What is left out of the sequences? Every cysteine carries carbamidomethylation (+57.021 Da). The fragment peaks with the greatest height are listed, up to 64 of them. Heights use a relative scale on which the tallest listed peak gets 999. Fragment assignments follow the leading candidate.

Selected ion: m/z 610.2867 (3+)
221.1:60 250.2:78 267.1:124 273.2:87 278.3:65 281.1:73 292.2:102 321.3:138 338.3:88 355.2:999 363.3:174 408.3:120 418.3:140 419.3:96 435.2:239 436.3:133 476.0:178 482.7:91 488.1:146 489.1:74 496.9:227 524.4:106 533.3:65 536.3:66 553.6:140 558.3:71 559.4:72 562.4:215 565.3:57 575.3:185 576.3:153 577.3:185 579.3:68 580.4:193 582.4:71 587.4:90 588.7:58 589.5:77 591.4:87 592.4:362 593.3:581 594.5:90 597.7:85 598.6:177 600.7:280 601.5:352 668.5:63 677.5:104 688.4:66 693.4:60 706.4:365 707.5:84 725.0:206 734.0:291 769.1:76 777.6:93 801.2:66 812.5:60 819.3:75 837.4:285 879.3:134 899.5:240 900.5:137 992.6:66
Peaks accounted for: y3 +SEK at 363.3 | y5 +TL at 577.3 | y6 +E at 706.4 | y7 +M at 837.4 | b7 at 879.3 | b8 +L at 992.6 | b8++ at 496.9 | b9++ +M at 562.4 | b11++ +ET at 677.5 | b12++ +L at 734.0 | b13++ +S at 777.6 | y5-H2O at 559.4 | y6-H2O at 688.4 | b11-H2O++ at 668.5 | b12-H2O++ at 725.0 | y8++ or y4 at 476.0 | y6 isotope at 707.5
Proposed peptides:
1. (+42.01)-DKFNMSNLMETLSEK (99%)
Modifications: acetylation on the N-terminus | Error: -0.0 ppm | Explained intensity: 29% | Precursor neutral mass: 1827.838 Da | Order taken from the database: D1-N7, E14-K15

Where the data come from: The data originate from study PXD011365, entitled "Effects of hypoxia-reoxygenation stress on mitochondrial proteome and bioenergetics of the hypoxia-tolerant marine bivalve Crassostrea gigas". In terms of species, the sample is from Magallana gigas. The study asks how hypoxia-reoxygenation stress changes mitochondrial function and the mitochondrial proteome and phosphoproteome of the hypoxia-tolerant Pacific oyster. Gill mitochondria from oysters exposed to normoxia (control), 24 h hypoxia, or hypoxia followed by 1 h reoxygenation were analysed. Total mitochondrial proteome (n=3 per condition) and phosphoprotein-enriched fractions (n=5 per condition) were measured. Conditions of this sample: material: gill mitochondria; extract: phosphoprotein-enriched mitochondrial proteins. Digestion protease: trypsin. The fragmentation method was CID. The fragment scans are low resolution (about ±0.5 m/z).